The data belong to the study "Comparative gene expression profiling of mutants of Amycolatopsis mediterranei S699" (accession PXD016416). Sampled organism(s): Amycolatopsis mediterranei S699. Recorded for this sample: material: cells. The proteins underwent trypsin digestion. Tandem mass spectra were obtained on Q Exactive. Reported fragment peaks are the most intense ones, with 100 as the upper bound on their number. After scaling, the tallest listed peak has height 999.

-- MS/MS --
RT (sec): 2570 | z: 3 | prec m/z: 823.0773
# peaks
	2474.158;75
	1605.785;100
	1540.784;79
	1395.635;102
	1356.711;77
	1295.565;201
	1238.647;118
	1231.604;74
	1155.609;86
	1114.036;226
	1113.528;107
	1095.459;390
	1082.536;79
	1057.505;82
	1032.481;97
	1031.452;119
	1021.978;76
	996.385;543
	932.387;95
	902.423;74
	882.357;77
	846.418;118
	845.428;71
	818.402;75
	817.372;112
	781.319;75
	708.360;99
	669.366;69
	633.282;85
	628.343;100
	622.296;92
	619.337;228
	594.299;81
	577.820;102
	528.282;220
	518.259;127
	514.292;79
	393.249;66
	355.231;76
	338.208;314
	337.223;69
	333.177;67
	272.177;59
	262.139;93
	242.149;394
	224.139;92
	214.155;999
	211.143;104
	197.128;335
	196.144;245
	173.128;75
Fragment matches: 211.143 int. PL; 214.155 a2; 224.139 b2-H2O; 242.149 b2; 262.139 y2; 333.177 y3; 337.223 b3-H2O; 338.208 b3-NH3; 355.231 b3; 518.259 y5; 528.282 b10-H2O++; 577.820 b11-H2O++; 628.343 b12-H2O++; 633.282 y6; 708.360 b7-H2O; 817.372 y8-CH4SO; 845.428 b8-H2O; 846.418 b8-NH3; 932.387 y9-CH4SO; 996.385 y9; 1095.459 y10; 1113.528 y21++; 1114.036 y21++ M+1; 1155.609 b11-NH3; 1295.565 y12; 1540.784 y15-CH4SO
Suggested sequence: QILADANHPLVTVVDTM[Oxidation]DNAADK (confidence 0.90)
PTMs: oxidation on M17; Formula: C104H171N29O38S; Monoisotopic mass: 2466.2061 Da; Error: +1.6 ppm; Bonds covered: 9 of 22; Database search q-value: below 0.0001; Source protein: Succinate--CoA ligase [ADP-forming] subunit beta (sucC, A0A9R0NRH5); Order not fixed by the main ion series: Q1-I2, A4-V11, T12-V13, D15-M17, N19-A20, D22-K23